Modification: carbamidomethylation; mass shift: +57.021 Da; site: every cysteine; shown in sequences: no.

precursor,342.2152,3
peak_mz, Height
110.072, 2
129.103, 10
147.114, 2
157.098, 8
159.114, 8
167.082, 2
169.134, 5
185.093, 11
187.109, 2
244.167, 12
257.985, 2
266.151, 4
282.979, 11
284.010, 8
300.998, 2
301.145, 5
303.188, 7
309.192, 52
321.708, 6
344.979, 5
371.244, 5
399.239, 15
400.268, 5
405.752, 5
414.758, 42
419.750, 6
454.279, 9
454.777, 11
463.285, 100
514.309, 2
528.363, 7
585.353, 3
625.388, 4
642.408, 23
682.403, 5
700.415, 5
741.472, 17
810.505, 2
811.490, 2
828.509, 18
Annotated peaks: 147.114 y1 +K, 244.167 y2 +P, 400.268 y3 +R, 528.363 y4 +K, 642.408 y5 +N, 321.708 y5++, 741.472 y6 +V, 371.244 y6++, 828.509 y7 +S, 414.758 y7++, 463.285 y8++ +P, 309.192 y8+++, 129.103 y1-H2O, 625.388 y5-NH3, 810.505 y7-H2O, 811.490 y7-NH3, 405.752 y7-H2O++, 454.279 y8-H2O++, 454.777 y8-NH3++, 266.151 b3-H2O, 169.134 a2, 157.098 PS-CO internal, 159.114 SV-CO internal, 167.082 PS-H2O internal, 185.093 PS internal, 187.109 SV internal, 682.403 PSVNKR internal
Top hit: VPSVNKRPK
Probability correct: 99%
Chemical formula: C45H81N15O12
Calculated mass: 1023.6189 Da
Error: +4.7 ppm
Taxon: Homo sapiens
Neutral mass: 1023.624 Da
Order not fixed by the main ion series: none

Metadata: The analysed material came from Homo sapiens. The experiment used HCD for fragmentation.